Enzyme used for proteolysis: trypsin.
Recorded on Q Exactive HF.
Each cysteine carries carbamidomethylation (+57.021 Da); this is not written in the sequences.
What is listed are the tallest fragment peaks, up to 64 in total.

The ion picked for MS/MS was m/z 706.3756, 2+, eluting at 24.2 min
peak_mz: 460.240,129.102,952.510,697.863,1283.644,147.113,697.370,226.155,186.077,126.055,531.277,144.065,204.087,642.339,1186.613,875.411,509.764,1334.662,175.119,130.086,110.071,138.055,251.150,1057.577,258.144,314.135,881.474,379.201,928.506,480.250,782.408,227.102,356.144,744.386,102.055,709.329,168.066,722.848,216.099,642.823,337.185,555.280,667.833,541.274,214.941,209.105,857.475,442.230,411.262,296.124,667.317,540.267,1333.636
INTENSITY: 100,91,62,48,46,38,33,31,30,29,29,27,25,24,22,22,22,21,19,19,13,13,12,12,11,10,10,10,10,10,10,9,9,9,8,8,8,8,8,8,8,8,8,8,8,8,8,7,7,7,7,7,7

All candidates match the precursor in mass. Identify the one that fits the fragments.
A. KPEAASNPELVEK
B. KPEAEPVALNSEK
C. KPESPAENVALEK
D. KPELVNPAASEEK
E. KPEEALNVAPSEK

Pick E, KPEEALNVAPSEK. The counts of b and y ions that match are 5 for A, 7 for B, 6 for C, 5 for D and 14 for E.

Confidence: very strong
Assigned peaks:
- imm(E), 102.055
- y1-H2O+, 129.102
- y1-NH3+, 130.086
- y1+, 147.113
- b2+, 226.155
- internal PE, 227.102
- y2-H2O+, 258.144
- internal PSE-H2O, 296.124
- internal PSE, 314.135
- b3-H2O+, 337.185
- internal PEE, 356.144
- y4-H2O+, 442.230
- y4+, 460.240
- y5+, 531.277
- internal PEEAL, 540.267
- b5+, 555.280
- y12++, 642.339
- prec-H2O++, 697.370
- prec-NH3++, 697.863
- y7+, 744.386
- b7+, 782.408
- y8+, 857.475
- b8+, 881.474
- y9+, 928.506
- b9+, 952.510
- y11+, 1186.613
- y12+, 1283.644